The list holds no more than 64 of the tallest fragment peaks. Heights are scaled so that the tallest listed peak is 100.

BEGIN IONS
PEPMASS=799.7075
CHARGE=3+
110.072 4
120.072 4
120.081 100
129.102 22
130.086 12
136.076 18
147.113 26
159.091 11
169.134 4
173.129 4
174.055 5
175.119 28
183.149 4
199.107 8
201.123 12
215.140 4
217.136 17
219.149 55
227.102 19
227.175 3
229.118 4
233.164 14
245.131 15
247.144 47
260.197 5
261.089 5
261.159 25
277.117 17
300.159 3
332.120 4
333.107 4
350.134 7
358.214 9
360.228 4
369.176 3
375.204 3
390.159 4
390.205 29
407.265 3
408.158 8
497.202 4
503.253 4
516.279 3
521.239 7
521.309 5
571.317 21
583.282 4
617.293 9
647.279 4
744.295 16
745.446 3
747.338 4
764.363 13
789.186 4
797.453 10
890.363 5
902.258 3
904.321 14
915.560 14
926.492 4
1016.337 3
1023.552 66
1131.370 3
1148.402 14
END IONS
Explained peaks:
147.113  y1 +K
260.197  y2 +I
407.265  y3 +F
521.309  y4 +N
261.159  y4^2
797.453  y6 +YL
926.492  y7 +E
1023.552  y8 +P
247.144  b2 +VF
360.228  b3 +I
744.295  b6 +MD[+23.9581]N
904.321  b7 +C[+57.0215]
1148.402  b9 +ED
129.102  y1-H2O
130.086  y1-NH3
1016.337  b8-NH3
1131.370  b9-NH3
219.149  a2
199.107  internal-PE-CO
201.123  internal-DL-CO
217.136  internal-IM-CO
227.102  internal-PE
227.175  internal-LI
229.118  internal-DL
245.131  internal-IM
375.204  internal-LNF
503.253  internal-IPEY
617.293  internal-PEYLN
764.363  internal-PEYLNF
120.081  immonium F
136.076  immonium Y
Sequence: VFIMDNC[+57.0215]EDLIPEYLNFIK + an aluminium ion in place of three protons (+23.958 Da) (site open) (highly likely, 90%)

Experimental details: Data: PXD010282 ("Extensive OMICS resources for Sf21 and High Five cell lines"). Species listed for the study: Spodoptera frugiperda and Trichoplusia ni. The sample: strain: Sf21; material: cells; extract: tryptic peptides, high pH reversed-phase prefractionated; method: MaxQuant Andromeda peak list, HCD FTMS. For digestion, trypsin was used. Where isotope peaks gave a fragment's charge, it was converted to its singly charged m/z.